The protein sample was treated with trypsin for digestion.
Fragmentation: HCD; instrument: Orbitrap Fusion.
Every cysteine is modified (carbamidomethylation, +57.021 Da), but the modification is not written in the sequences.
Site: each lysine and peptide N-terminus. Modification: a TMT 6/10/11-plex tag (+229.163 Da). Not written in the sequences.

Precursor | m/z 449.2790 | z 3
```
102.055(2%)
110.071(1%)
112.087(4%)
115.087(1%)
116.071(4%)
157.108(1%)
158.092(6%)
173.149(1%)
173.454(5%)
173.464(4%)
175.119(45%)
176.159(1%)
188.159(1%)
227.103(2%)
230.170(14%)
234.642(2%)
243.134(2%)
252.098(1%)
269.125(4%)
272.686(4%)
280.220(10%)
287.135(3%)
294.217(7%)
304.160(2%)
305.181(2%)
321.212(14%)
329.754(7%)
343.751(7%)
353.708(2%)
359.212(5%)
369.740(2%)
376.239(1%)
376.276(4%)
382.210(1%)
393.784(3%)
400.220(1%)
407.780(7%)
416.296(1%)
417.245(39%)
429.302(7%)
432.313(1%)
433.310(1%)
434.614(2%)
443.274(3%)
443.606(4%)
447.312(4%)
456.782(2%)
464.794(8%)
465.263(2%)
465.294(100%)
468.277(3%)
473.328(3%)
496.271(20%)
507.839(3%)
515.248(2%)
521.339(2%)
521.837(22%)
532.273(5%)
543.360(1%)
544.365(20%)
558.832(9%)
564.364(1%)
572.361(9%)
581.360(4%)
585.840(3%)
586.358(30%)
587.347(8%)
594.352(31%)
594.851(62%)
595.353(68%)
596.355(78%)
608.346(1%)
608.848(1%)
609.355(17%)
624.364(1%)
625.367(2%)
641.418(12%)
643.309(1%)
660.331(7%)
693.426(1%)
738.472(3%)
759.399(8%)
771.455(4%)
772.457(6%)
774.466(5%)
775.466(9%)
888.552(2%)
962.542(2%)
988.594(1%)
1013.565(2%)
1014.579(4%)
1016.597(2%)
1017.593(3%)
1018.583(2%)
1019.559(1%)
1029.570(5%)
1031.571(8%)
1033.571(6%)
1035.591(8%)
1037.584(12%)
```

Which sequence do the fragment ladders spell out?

Neutral precursor mass: 1344.815 Da, from m/z 449.2790 at charge 3+.

y-ion ladder, read starting at the C-terminus, from H2O plus a proton (19.018):
y1 175.119: +156.101 = R
y2 304.160: +129.041 = E
y3 417.245: +113.085 = L/I
y4 532.273: +115.028 = D
y5 660.331: +128.058 = Q
y6 759.399: +99.068 = V
Beyond the last y ion, up to the whole peptide (MH+): 586.42 = K(+229.16) with the terminal +229.16

The spectrum is assigned to KVQDLER, calculated mass 1344.813 Da. Telling L from I takes more than these masses.

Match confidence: 99%
Explained peaks:
- imm E, 102.055
- imm R-NH3, 112.087
- y(1)-H2O, 157.108
- y(1)-NH3, 158.092
- y(1), 175.119
- tag ion, 230.170
- y(2)-NH3, 287.135
- b(1)++, 294.217
- y(2), 304.160
- b(2)++, 343.751
- y(3)-NH3, 400.220
- b(3)++, 407.780
- y(3), 417.245
- parent-H2O+++, 443.274
- parent-NH3+++, 443.606
- b(4)-NH3++, 456.782
- b(4)++, 465.294
- y(4)-NH3, 515.248
- b(5)++, 521.837
- y(4), 532.273
- b(6)++, 586.358
- y(5)-NH3, 643.309
- y(5), 660.331
- y(6), 759.399
Another precursor seems to contribute: EHLPPPAK [z=3] - y(1) 376.276, y(2) 447.312, b(2) 496.271, y(3) 544.365, b(3) 609.355, y(4) 641.418, y(5) 738.472